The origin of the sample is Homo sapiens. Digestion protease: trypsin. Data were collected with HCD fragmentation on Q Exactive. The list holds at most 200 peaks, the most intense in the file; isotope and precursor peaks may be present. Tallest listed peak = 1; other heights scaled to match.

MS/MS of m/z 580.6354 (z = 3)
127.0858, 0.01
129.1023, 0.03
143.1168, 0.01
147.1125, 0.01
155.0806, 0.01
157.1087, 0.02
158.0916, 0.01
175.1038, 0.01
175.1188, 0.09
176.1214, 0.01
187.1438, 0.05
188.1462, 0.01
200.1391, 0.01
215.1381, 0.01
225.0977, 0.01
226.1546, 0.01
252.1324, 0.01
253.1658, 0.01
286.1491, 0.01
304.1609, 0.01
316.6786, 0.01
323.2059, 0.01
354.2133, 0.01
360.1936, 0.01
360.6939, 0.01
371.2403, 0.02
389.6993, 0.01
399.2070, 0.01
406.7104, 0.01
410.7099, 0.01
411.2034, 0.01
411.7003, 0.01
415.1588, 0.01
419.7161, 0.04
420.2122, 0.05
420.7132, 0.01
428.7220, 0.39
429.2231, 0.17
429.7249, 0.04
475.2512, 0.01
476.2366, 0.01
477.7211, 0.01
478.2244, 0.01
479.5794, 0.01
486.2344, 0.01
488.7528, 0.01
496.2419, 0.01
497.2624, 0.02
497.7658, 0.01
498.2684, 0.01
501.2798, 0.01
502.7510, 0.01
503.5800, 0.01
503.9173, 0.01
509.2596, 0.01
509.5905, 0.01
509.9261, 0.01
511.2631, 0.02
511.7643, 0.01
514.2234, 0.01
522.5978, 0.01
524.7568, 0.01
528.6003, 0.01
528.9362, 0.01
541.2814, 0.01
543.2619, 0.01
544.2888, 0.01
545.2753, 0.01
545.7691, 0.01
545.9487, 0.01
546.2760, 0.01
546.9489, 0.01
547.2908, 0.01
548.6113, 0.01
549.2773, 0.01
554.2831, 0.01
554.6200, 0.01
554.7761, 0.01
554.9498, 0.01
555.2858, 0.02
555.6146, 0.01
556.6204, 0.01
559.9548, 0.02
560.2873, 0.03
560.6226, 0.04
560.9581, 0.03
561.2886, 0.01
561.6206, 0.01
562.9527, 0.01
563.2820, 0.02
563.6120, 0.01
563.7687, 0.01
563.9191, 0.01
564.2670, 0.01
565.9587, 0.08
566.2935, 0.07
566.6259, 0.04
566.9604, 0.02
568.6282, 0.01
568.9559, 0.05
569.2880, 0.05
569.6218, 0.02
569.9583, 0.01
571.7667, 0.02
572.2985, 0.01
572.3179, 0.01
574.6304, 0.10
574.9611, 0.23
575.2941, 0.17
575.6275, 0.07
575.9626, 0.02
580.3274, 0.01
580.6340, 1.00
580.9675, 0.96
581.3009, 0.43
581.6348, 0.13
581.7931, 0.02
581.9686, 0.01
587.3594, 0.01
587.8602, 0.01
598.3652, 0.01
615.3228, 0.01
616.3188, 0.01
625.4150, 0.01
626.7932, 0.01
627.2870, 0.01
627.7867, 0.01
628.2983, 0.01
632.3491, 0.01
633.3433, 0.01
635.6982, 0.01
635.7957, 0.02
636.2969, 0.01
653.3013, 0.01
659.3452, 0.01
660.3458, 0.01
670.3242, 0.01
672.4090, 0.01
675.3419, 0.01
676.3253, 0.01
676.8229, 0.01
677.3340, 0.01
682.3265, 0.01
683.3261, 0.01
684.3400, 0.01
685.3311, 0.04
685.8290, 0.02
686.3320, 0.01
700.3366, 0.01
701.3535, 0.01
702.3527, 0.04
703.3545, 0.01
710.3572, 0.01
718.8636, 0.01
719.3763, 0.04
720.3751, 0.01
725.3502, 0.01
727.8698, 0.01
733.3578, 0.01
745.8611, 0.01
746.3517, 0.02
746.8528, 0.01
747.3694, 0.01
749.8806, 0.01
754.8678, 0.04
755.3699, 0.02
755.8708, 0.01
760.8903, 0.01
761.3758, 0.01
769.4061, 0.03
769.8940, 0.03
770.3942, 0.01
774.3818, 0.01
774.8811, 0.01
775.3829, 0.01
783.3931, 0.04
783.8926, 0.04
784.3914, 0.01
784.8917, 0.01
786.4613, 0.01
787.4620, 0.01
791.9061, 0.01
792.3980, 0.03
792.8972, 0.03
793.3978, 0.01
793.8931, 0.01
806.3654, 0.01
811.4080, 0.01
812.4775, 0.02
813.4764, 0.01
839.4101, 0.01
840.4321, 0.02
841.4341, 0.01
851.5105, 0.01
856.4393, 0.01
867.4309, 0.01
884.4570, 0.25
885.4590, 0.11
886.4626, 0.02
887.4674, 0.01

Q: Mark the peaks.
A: 175.12: y1 +R | 304.16: y2 +E | 632.35: y5 +ATR | 316.68: y5(2+) | 719.38: y6 +S | 360.19: y6(2+) | 856.44: y7 +H | 428.72: y7(2+) | 486.23: y8(2+) +D | 543.26: y9(2+) +N | 571.77: y10(2+) +G | 635.80: y11(2+) +Q | 685.33: y12(2+) +V | 509.26: y13(3+) +R | 546.95: y14(3+) +L | 215.14: b2 +TL | 371.24: b3 +R | 598.37: b5 +VQ | 884.46: b8 +GND | 511.26: b9(2+) +H | 554.78: b10(2+) +S | 718.86: b13(2+) +ATR | 783.39: b14(2+) +E | 157.11: y1-H2O | 158.09: y1-NH3 | 286.15: y2-H2O | 544.29: y4-NH3 | 615.32: y5-NH3 | 702.35: y6-NH3 | 839.41: y7-NH3 | 419.72: y7-H2O(2+) | 420.21: y7-NH3(2+) | 477.72: y8-NH3(2+) | 626.79: y11-H2O(2+) | 627.29: y11-NH3(2+) | 676.33: y12-H2O(2+) | 676.82: y12-NH3(2+) | 754.87: y13-NH3(2+) | 811.41: y14-NH3(2+) | 354.21: b3-NH3 | 867.43: b8-NH3 | 502.75: b9-NH3(2+) | 545.77: b10-H2O(2+) | 710.36: b13-NH3(2+) | 774.38: b14-H2O(2+) | 187.14: a2 | 574.63: p-H2O(3+) | 574.96: p-NH3(3+) | 580.63: p(3+) | 225.10: internal-HS | 415.16: internal-QGND | 176.12: y1 13C | 188.15: a2 13C | 360.69: y6(2+) 13C | 420.71: y7-NH3(2+) 13C | 429.22: y7(2+) 13C | 429.72: y7(2+) 13C2 | 478.22: y8-NH3(2+) 13C | 509.59: y13(3+) 13C | 509.93: y13(3+) 13C2 | 511.76: b9(2+) 13C | 546.28: b10-H2O(2+) 13C | 575.29: p-NH3(3+) 13C | 575.63: p-NH3(3+) 13C2 | 575.96: p-NH3(3+) 13C3 | 580.97: p(3+) 13C | 581.30: p(3+) 13C2 | 581.63: p(3+) 13C3 | 627.79: y11-NH3(2+) 13C | 636.30: y11(2+) 13C | 685.83: y12(2+) 13C | 686.33: y12(2+) 13C2 | 703.35: y6-NH3 13C | 720.38: y6 13C | 755.37: y13-NH3(2+) 13C | 755.87: y13-NH3(2+) 13C2 | 774.88: b14-H2O(2+) 13C | 775.38: b14-H2O(2+) 13C2 | 783.89: b14(2+) 13C | 784.39: b14(2+) 13C2 | 784.89: b14(2+) 13C3 | 885.46: b8 13C | 886.46: b8 13C2 | 887.47: b8 13C3

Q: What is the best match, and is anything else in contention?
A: TLRVQGNDHSATRER
Confidence: very strong
Alternatives: -